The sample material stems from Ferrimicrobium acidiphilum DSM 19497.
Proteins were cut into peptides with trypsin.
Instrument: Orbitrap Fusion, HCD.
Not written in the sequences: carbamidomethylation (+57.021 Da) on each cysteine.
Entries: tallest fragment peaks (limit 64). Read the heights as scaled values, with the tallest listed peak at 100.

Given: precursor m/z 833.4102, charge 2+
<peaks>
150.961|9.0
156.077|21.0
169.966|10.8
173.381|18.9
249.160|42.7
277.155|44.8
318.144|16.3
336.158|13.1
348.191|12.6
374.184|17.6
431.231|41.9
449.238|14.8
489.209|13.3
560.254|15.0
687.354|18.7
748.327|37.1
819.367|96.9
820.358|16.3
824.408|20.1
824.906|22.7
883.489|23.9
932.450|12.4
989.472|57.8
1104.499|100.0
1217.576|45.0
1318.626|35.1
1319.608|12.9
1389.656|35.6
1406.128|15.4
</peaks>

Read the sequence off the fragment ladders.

The precursor at m/z 833.4102 with charge 2+ has a neutral mass of 1664.806 Da.

Start at 19.018 (water plus a proton) and follow the y series from the C-terminus:
y1 156.077: +137.059 = H
y3 374.184: +218.107 = a gap (could be A + F, in either order)
y4 489.209: +115.025 = D
y5 560.254: +71.045 = A
y7 748.327: +188.073 = a gap (could be G + M, or S + T, in either order)
y8 819.367: +71.040 = A
y9 932.450: +113.083 = L/I
y10 989.472: +57.022 = G
y11 1104.499: +115.027 = D
y12 1217.576: +113.077 = L/I
y13 1318.626: +101.050 = T
y14 1389.656: +71.030 = A
MH+ minus the last y ion: 276.16 = a gap (could be L/I + Y, in either order)

For the b series, read from the N-terminus and start from a proton (1.007):
b2 277.155: +276.148 = a gap (could be L/I + Y, in either order)
b3 348.191: +71.036 = A
b4 449.238: +101.047 = T

Reading, N- to C-terminus: <276.148>ATLDGLA<188.073>AD<218.107>H (unresolved stretches are given as masses). Leu and Ile weigh the same, so both are written L.

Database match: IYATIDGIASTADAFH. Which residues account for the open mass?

The gap of 276.148 is IY, calculated 276.147.
The gap of 188.073 is ST, calculated 188.080.
The gap of 218.107 is AF, calculated 218.106.
Its calculated mass is 1664.805 Da, and the precursor gives 1664.806.

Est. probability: 99%
Identified fragments:
156.077	y1
374.184	y3
489.209	y4
560.254	y5
748.327	y7
819.367	y8
932.450	y9
989.472	y10
1104.499	y11
1217.576	y12
1318.626	y13
1389.656	y14
277.155	b2
348.191	b3
449.238	b4
431.231	b4-H2O
249.160	a2
824.408	precursor-H2O++
824.906	precursor-NH3++
318.144	int(YAT-H2O)
336.158	int(YAT)